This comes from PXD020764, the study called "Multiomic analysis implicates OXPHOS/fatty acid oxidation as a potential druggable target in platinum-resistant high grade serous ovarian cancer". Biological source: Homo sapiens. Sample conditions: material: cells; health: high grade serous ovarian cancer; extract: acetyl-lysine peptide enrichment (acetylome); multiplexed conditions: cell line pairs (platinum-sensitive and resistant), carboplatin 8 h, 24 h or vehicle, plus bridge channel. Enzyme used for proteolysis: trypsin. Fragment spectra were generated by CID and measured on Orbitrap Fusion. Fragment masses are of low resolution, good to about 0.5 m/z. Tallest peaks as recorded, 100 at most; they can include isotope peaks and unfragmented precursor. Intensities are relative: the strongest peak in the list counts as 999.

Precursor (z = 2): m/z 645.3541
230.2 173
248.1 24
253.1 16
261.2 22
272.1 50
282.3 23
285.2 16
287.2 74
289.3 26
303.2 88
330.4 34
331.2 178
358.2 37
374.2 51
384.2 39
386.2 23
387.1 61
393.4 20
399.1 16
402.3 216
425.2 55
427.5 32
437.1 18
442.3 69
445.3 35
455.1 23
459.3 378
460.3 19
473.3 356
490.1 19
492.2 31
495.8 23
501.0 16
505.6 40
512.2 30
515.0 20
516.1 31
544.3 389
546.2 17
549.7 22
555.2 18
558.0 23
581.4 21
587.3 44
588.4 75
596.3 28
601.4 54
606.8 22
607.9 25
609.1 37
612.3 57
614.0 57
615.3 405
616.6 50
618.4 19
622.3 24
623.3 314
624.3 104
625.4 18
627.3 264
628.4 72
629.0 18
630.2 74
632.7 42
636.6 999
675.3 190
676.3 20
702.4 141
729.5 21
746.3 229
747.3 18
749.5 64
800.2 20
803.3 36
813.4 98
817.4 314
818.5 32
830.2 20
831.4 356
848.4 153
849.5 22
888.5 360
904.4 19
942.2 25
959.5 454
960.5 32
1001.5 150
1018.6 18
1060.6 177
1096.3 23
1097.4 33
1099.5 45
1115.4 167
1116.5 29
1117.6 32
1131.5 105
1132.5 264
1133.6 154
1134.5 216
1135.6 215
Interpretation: [TMT6plex]-TAAAASEK[Acetyl]NR
Assignment confidence: 0.99
Chemical formula: C50[13C]4H93N16[15N]O19
Calculated mass: 1288.6938 Da
Precursor error: -0.1 ppm
Intensity explained: 58%
Cleavages seen: 8 of 9
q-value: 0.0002
Protein match: Leydig cell tumor 10 kDa protein homolog (C19orf53, Q9UNZ5)
Residues: 18-27
Organism: Homo sapiens
Peak assignments: y(2)+ = 289.3, a(1)+ = 303.2, b(1)+ = 331.2, a(2)+ = 374.2, b(2)-H2O+ = 384.2, b(2)+ = 402.3, y(3)-NH3+ = 442.3, a(3)+ = 445.3, y(3)+ = 459.3, y(3)+ iso1 = 460.3, b(3)+ = 473.3, b(4)+ = 544.3, a(5)+ = 587.3, y(4)+ = 588.4, b(5)+ = 615.3, prec-H2O++ = 636.6, y(5)+ = 675.3, y(5)+ iso1 = 676.3, b(6)+ = 702.4, y(6)+ = 746.3, y(6)+ iso1 = 747.3, b(7)-H2O+ = 813.4, y(7)+ = 817.4, y(7)+ iso1 = 818.5, b(7)+ = 831.4, y(8)+ = 888.5, y(9)+ = 959.5, y(9)+ iso1 = 960.5, b(8)+ = 1001.5